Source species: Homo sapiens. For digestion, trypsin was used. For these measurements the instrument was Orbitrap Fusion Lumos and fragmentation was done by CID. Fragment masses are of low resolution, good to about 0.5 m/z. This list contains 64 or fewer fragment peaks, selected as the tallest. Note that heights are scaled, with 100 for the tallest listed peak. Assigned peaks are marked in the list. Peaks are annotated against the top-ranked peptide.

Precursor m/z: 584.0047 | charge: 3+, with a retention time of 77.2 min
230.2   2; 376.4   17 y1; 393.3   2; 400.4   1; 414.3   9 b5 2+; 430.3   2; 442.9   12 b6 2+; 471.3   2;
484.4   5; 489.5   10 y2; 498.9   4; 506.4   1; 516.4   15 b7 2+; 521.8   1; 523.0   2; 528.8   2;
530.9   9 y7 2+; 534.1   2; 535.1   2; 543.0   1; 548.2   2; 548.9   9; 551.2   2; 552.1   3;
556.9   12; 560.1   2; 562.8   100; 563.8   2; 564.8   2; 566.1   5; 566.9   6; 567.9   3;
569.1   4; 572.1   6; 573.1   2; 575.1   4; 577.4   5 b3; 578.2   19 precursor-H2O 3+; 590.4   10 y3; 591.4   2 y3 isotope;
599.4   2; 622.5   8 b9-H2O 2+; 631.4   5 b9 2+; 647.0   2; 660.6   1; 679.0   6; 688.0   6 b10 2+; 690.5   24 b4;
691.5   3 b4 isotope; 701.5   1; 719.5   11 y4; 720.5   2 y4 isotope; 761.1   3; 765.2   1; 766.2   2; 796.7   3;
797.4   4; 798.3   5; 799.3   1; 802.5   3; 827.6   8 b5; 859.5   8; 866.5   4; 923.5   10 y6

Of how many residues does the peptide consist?
The peptide has 11 residues.

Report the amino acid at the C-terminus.
It is lysine (K).

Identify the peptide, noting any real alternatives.
[TMT6plex]-YLAIHGM[Oxidation]ETLK[TMT6plex]
ID confidence: 0.99

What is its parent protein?
Zinc finger protein 346 (ZNF346, Q9UL40), residues 104 to 114.

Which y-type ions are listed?
y1, y2, y3, y4, y6 and y7.

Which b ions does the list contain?
b3, b4, b5, b6, b7, b9 and b10.

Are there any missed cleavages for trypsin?
Missed sites: 0.